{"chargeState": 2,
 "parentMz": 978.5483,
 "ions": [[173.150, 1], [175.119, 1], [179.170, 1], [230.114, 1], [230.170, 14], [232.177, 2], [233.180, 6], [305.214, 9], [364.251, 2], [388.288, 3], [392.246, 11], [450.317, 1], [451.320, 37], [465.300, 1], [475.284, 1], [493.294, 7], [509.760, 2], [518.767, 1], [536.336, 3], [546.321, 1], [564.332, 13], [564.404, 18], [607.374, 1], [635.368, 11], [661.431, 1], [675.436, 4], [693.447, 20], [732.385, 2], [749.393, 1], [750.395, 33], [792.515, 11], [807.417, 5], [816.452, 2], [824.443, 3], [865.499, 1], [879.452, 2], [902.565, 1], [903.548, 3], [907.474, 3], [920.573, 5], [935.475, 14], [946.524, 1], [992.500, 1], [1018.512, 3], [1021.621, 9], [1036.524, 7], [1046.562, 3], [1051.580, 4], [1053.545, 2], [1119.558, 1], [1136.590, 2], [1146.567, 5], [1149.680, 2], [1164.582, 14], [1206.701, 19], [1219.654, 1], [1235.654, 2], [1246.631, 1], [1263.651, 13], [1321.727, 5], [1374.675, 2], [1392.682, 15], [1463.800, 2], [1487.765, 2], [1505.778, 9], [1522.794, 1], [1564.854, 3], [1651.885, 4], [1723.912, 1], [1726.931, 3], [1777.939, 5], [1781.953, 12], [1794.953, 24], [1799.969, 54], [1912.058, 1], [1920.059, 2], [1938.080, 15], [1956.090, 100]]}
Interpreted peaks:
ion	m/z
int. QT	230.114
cleaved tag	305.214
a(1)	364.251
b(1)	392.246
y(1)	451.320
a(2)	465.300
b(2)-18	475.284
b(2)	493.294
a(3)	536.336
b(3)-18	546.321
b(3)	564.332
y(2)	564.404
a(4)	607.374
b(4)	635.368
y(3)-18	675.436
y(3)	693.447
b(5)-18	732.385
b(5)	750.395
y(4)	792.515
b(6)	807.417
y(5)-18	902.565
y(5)-17	903.548
a(7)	907.474
y(5)	920.573
b(7)	935.475
b(8)-18	1018.512
y(6)	1021.621
b(8)	1036.524
a(9)	1136.590
b(9)-18	1146.567
y(7)	1149.680
b(9)	1164.582
y(8)	1206.701
a(10)	1235.654
b(10)-17	1246.631
b(10)	1263.651
y(9)	1321.727
b(11)-18	1374.675
b(11)	1392.682
y(11)	1463.800
b(12)-18	1487.765
b(12)	1505.778
y(12)	1564.854
p	1956.090
Proposed peptide: (tmtpro)-STAADGQTQVEIK(tmtpro)
ID confidence: secure, 99%
Runners-up: none in contention
Modified residues: a TMTpro tag on the N-terminus and a TMTpro tag on K13; Chemical formula: C71[13C]14H144N18[15N]4O29; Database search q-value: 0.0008; Organism: Python bivittatus; Neutral mass: 1955.082 Da

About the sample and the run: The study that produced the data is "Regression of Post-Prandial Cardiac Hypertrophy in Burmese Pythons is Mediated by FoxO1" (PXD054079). In terms of species, the sample is from Python bivittatus. Experimental condition: material: heart ventricle tissue; mixed: pooled feeding timepoints (TMT multiplex). Digestion protease: trypsin. Data were collected on Q Exactive HF-X. Multiply charged fragments may be listed at their singly charged m/z, since the data were charge-deconvoluted.